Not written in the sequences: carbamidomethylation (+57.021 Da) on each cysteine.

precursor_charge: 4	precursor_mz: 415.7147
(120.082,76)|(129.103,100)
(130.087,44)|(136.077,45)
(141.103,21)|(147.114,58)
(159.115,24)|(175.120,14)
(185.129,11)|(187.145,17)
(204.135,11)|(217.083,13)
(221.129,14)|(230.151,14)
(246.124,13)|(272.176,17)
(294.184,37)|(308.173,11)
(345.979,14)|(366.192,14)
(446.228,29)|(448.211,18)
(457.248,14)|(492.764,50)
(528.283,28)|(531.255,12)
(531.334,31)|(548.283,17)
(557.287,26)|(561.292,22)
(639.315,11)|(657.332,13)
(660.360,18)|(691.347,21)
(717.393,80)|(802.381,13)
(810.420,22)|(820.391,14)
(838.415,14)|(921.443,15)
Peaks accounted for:
* 120.082 = immonium F
* 129.103 = y1-H2O
* 130.087 = y1-NH3
* 136.077 = immonium Y
* 147.114 = y1
* 230.151 = b2
* 294.184 = y2
* 446.228 = b4
* 457.248 = y3
* 492.764 = y7++
* 528.283 = int. ELRE
* 548.283 = y8-H2O++
* 557.287 = y8++
Hits:
1. TKTDTELREEYFK (99%)
PTMs: none
Formula: C73H114N18O26
Monoisotopic mass: 1658.8152 Da
Mass error: +8.7 ppm
Bonds covered: 7 of 12
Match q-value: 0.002
Measured neutral mass: 1658.830 Da
Residues whose order the peaks leave open: T1-K2, T3-D4, L7-E10

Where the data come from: Cleaved with trypsin. Acquisition: HCD on Orbitrap Fusion Lumos.